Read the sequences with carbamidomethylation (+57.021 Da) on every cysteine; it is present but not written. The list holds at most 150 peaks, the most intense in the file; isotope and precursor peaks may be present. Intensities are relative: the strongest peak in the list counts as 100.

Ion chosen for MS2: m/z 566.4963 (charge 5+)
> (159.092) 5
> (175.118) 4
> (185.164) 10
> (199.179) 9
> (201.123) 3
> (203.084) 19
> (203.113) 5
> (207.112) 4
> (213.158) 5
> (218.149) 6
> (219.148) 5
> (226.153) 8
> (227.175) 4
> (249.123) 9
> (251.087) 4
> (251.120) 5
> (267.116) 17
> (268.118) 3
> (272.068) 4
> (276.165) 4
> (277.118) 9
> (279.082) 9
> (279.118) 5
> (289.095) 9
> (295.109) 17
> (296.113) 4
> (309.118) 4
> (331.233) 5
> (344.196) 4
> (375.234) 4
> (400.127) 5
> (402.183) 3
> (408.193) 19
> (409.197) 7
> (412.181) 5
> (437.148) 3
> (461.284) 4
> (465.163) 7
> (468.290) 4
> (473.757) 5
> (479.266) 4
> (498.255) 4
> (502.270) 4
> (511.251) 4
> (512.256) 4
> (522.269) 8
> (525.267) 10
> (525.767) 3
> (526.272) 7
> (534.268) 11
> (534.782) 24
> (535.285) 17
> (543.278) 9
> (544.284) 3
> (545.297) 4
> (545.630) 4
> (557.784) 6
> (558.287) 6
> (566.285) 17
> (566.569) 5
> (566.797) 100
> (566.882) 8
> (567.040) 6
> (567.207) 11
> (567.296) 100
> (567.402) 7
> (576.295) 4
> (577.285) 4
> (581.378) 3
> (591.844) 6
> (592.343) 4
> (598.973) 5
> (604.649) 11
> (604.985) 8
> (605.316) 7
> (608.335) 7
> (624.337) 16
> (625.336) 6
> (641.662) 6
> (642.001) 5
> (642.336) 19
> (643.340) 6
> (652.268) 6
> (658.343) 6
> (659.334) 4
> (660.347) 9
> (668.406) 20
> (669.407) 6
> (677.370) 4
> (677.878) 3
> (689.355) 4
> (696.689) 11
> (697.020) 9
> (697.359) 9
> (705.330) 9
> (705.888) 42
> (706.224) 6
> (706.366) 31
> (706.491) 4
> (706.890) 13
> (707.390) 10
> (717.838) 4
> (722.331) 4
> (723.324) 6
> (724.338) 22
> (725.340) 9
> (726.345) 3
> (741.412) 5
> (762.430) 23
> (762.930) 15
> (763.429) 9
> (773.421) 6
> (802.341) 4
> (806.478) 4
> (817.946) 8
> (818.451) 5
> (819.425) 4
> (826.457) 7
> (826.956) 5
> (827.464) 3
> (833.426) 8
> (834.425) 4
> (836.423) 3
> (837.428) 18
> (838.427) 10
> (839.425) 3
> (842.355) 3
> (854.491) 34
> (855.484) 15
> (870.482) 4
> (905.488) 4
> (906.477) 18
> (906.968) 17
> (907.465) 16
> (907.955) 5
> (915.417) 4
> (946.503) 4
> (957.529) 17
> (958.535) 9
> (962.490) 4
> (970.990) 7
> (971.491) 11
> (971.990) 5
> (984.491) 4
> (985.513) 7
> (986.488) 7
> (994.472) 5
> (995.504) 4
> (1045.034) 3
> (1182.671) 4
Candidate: LVEGGSVVFECQIGGNPKPHVYWKK (0.99)
Formula: C130H198N34O35S | Theoretical neutral mass: 2827.4480 Da | Precursor error: -1.0 ppm | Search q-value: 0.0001 | From protein: Titin (Ttn, A2ASS6) | Residues: 1095-1119 | Observed mass: 2827.445 Da
Peak assignments: 159.092: Imm-W | 185.164: a2 | 213.158: b2 | 402.183: internal CQI | 437.148: internal FEC | 461.284: y3 | 479.266: y7²⁺ | 498.255: y22⁵⁺ | 525.267: b6-H2O | 526.272: b6-H2O M+1 | 543.278: b6 | 544.284: b6 M+1 | 591.844: y9²⁺ | 592.343: y9²⁺ M+1 | 604.649: y15³⁺ | 604.985: y15³⁺ M+1 | 605.316: y15³⁺ M+2 | 624.337: b7-H2O | 625.336: b7-H2O M+1 | 642.336: b7 | 643.340: b7 M+1 | 677.370: y11²⁺ | 677.878: y11²⁺ M+1 | 696.689: y17³⁺ | 697.020: y17³⁺ M+1 | 697.359: y17³⁺ M+2 | 705.888: y12²⁺ | 741.412: b8 | 762.430: y13²⁺ | 762.930: y13²⁺ M+1 | 763.429: y13²⁺ M+2 | 817.946: y14-NH3²⁺ | 818.451: y14-NH3²⁺ M+1 | 826.457: y14²⁺ | 826.956: y14²⁺ M+1 | 827.464: y14²⁺ M+2 | 870.482: b9-H2O | 906.477: y15²⁺ | 957.529: y7 | 958.535: y7 M+1 | 970.990: y16²⁺ | 971.491: y16²⁺ M+1 | 971.990: y16²⁺ M+2 | 1182.671: y9
Probably co-isolated: M(+15.99)MWSLHIAK, 2+, precursor 566.78. Ions: 218.149: y2 | 279.082: b2 | 331.233: y3 | 465.163: b3 | 468.290: y4 | 581.378: y5 | 668.406: y6 | 802.341: b6 | 854.491: y7 | 915.417: b7

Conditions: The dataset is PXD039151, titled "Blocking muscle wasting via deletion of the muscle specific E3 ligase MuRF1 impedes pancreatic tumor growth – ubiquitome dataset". The origin of the sample is Mus musculus. Tibialis anterior muscles pooled per group (3-6 mice), proteins extracted and trypsin digested, diGly (K-ε-GG) peptides enriched with the PTMScan Ubiquitin Remnant Motif kit, LC-MS/MS on Orbitrap Fusion Lumos. Digested with trypsin. Precursors were fragmented using HCD; instrument: Orbitrap Fusion Lumos.